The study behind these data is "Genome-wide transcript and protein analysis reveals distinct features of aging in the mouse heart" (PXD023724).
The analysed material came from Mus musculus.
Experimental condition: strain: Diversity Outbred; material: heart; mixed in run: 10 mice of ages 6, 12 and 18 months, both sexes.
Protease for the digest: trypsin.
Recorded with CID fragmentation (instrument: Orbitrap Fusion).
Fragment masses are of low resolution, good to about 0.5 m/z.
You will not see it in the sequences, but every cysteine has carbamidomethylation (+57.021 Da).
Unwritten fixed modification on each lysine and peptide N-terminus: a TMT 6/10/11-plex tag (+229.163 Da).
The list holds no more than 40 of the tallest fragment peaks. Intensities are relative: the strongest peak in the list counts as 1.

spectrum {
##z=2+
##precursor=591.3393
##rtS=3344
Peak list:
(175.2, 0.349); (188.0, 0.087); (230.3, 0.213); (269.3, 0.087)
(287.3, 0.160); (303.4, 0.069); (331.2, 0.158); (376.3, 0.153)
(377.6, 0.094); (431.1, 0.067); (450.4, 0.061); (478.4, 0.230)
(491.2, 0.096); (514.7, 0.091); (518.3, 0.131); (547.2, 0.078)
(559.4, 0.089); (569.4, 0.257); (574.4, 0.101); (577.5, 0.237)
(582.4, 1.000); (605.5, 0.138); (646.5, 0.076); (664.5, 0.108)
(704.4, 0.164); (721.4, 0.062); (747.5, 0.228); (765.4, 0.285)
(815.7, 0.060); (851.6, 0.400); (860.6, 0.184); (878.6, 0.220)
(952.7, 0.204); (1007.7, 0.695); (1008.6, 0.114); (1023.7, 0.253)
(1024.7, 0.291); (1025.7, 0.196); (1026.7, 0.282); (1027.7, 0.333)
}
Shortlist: {"TFVSTLER": "99%"}
Mods: only the fixed ones
Molecular formula: C50[13C]4H89N12[15N]O16
Calculated monoisotopic mass: 1180.6655 Da
From protein: Myosin XVIIIb (Myo18b, E9PV66)
Location: 1023-1030
Order not shown by the fragments: none
Labelled peaks: 175.2 = y1; 287.3 = y2-NH3; 331.2 = b1; 450.4 = a2; 478.4 = b2; 518.3 = y4; 559.4 = b3-H2O; 577.5 = b3; 582.4 = precursor-H2O++; 605.5 = y5; 646.5 = b4-H2O; 664.5 = b4; 704.4 = y6; 747.5 = b5-H2O; 765.4 = b5; 851.6 = y7; 860.6 = b6-H2O; 878.6 = b6; 1007.7 = b7; 1008.6 = b7 iso1